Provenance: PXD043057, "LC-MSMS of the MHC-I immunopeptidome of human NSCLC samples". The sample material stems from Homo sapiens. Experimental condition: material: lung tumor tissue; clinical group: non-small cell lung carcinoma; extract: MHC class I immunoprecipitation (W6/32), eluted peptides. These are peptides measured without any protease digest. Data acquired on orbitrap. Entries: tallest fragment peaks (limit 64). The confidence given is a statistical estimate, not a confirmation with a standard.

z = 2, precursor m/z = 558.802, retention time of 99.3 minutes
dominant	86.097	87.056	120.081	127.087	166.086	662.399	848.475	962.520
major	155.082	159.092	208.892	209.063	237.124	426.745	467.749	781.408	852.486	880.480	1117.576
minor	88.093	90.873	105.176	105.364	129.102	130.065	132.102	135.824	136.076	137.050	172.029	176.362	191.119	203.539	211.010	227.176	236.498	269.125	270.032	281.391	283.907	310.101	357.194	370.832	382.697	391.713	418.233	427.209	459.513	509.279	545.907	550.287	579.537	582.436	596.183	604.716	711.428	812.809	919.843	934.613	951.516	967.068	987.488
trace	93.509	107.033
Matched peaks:
mz,ion
86.097,L/I immonium
87.056,N immonium
120.081,F immonium
127.087,a2
155.082,b2
159.092,W immonium
166.086,y1
237.124,y2
269.125,b3
382.697,b7-NH3²⁺
467.749,b9-NH3²⁺
550.287,precursor-NH3²⁺
662.399,y6
781.408,b7
848.475,y7
852.486,a8
880.480,b8
951.516,b9
962.520,y8
ID: GPNWGRLVAF
Confidence: 99%
Alternative assignments: n/a
Mods: none
Formula: C53H77N15O12
Theoretical neutral mass: 1115.5876 Da
Protein: Bcl-2-like protein 2 (BCL2L2, Q92843)
Location: 90-99
Protein's organism: Homo sapiens
Neutral mass: 1115.589 Da